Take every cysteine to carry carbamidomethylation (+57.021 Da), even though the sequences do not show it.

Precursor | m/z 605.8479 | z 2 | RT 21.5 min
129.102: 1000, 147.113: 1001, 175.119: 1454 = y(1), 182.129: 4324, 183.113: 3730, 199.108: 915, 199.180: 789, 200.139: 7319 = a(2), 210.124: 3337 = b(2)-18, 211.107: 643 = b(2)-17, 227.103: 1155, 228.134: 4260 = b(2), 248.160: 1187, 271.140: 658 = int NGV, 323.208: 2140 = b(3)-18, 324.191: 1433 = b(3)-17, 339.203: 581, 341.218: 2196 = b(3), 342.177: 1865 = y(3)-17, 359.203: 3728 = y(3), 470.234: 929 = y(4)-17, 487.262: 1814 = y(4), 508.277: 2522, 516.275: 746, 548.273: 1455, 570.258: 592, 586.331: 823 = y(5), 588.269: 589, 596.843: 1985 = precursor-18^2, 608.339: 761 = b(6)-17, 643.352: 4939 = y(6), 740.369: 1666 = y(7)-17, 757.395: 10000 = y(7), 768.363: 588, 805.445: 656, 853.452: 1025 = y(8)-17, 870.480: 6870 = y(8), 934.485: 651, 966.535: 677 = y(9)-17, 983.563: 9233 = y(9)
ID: QVLLNGVQPSR
Reliability: almost certain
Formula: C52H91N17O16; Calculated monoisotopic mass: 1209.6830 Da; Error: -1.4 ppm; Share of listed intensity explained: 76%; Backbone bonds with an ion: 8 of 10; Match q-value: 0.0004; Source protein: Complement C3 (C3, Q2UVX4); Position in protein: 304-314; Taxon: Bos taurus; Order not fixed by the main ion series: Q1-V2, P9-S10

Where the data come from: In terms of species, the sample is from Homo sapiens. Sample conditions: strain: TC-71; material: extracellular vesicles from cell culture medium; health: Ewing sarcoma; medium: IMDM with 10% vesicle-depleted fetal bovine serum; time: 24 h conditioning; extract: RIPA lysate, tryptic digest. The peptides result from digestion with trypsin. Measurements were performed with Q Exactive as the instrument.